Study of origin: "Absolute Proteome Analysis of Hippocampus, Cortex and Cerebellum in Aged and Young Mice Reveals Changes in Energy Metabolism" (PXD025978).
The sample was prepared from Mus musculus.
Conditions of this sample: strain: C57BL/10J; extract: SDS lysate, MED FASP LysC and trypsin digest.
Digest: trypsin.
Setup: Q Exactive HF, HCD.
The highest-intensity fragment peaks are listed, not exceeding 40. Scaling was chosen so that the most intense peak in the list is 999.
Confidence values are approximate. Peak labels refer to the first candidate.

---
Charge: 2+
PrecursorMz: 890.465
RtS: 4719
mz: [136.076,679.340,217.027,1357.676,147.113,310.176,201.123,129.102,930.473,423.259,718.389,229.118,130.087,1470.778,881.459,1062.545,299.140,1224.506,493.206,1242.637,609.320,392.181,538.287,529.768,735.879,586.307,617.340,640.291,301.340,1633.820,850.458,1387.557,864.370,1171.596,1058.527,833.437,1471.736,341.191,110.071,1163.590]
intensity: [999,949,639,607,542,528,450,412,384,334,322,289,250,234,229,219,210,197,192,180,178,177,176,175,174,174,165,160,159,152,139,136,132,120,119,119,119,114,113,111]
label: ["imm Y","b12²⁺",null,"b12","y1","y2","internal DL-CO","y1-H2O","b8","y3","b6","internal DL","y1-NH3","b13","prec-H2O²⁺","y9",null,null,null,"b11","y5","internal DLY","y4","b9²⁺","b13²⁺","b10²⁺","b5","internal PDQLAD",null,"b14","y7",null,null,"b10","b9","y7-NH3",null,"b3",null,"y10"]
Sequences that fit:
1. PSRYITPDQLADLYK 0.99
Modifications: none; Molecular formula: C81H126N20O25; Calculated monoisotopic mass: 1778.9203 Da; Backbone bonds with an ion: 10 of 14; Organism: Mus musculus; Precursor neutral mass: 1778.915 Da; Peptide ends: one end was not made by the enzyme; Order not shown by the fragments: P1-R3, Y4-I5, P7-D8